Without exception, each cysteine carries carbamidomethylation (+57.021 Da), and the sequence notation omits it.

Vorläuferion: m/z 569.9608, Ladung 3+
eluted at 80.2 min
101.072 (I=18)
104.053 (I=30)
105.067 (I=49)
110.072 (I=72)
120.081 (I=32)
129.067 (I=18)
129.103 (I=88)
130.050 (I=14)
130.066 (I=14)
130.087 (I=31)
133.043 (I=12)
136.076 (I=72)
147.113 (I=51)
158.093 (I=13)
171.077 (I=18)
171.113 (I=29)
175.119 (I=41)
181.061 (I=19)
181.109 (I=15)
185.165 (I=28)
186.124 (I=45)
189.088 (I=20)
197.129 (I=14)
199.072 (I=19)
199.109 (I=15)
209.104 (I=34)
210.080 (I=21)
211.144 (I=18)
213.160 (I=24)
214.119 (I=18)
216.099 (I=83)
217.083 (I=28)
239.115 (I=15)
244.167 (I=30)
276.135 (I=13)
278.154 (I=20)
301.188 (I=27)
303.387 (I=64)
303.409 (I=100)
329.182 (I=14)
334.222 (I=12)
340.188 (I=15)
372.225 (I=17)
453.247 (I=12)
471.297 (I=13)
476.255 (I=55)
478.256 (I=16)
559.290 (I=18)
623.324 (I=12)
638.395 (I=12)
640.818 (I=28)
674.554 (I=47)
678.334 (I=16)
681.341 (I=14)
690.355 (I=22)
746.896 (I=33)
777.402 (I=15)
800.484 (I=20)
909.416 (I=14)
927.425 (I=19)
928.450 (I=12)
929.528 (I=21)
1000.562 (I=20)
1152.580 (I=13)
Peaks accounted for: y1 +K (147.113), y2 +P (244.167), y3 +G (301.188), y4 +A (372.225), y5 +V (471.297), y10 2+ (559.290), y11 2+ +Y (640.818), y12 2+ +V (690.355), y13 2+ +L (746.896), b2 +SQ (216.099), b3 +L (329.182), y1-H2O (129.103), y1-NH3 (130.087), b2-NH3 (199.072), Q immonium (101.072), Y immonium (136.076)
Possible sequences:
1) SQLVYYDRPDVAGPK: strong, 90%
Modified residues: none | Chemical formula: C77H118N20O24 | Error: -1.3 ppm | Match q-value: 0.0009

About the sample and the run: Organism: Drosophila melanogaster. Enzymatic digestion was performed using trypsin. Which fragmentation method? HCD.